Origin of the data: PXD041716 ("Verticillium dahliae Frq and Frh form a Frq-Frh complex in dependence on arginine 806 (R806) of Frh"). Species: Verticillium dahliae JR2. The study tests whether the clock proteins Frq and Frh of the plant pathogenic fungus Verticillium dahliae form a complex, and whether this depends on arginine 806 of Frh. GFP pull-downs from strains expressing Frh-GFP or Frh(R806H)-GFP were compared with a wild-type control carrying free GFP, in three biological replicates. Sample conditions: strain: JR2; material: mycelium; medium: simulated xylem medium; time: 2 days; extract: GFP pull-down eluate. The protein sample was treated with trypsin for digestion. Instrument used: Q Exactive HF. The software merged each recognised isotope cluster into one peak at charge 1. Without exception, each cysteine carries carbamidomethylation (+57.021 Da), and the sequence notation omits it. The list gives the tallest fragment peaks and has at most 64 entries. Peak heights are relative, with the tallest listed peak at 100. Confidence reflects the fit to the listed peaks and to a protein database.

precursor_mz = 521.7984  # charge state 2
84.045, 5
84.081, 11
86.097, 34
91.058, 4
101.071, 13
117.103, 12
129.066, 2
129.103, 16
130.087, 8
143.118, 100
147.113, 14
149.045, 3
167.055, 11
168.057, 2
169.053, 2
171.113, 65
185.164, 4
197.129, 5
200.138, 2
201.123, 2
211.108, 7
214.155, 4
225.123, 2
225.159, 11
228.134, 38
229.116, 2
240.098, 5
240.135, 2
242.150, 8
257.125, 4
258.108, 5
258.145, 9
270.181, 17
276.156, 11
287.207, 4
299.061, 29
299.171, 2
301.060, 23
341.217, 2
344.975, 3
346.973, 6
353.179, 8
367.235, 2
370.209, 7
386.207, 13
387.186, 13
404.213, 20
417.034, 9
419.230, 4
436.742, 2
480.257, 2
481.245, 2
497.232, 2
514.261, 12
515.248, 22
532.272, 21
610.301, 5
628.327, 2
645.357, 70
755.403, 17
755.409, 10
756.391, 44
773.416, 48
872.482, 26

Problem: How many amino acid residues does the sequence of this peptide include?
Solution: Residue count: 9.

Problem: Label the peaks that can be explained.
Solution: y_1 147.113, y_2 276.156, y_3 404.213, y_4 532.272, y_5 645.357, y_6 773.416, y_7 872.482, y_7++ 436.742, b_2 171.113, b_3 270.181, y_1-H2O 129.103, y_1-NH3 130.087, y_2-H2O 258.145, y_3-H2O 386.207, y_3-NH3 387.186, y_4-H2O 514.261, y_4-NH3 515.248, y_5-NH3 628.327, y_6-H2O 755.403, y_6-NH3 756.391, a_2 143.118, int VQ-CO 200.138, int QL-CO 214.155, int VQ 228.134, int QE-H2O 240.098, int QL 242.150, int QQ 257.125, int QE 258.108, int LVQ 341.217, int QLQ 370.209, imm. E-H2O 84.045, imm. K-NH3 84.081, imm. L/I 86.097, imm. Q 101.071

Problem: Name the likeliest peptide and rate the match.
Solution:
1. GLVQLQQEK (very strong, 99%)

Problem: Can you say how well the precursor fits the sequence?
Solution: m/z calculated: 521.7982. Resulting error: +0.4 ppm.

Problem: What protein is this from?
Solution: ATP-dependent RNA helicase DOB1 (BJF96_g3877, A0AA44WN79), residues 646 to 654; the same sequence is also encoded elsewhere (other genes: 1).

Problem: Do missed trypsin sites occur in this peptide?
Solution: There are none.

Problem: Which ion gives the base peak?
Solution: The annotation at m/z 143.118 is a_2, which stands for the first 2 residues (GL), charge 1+, minus CO.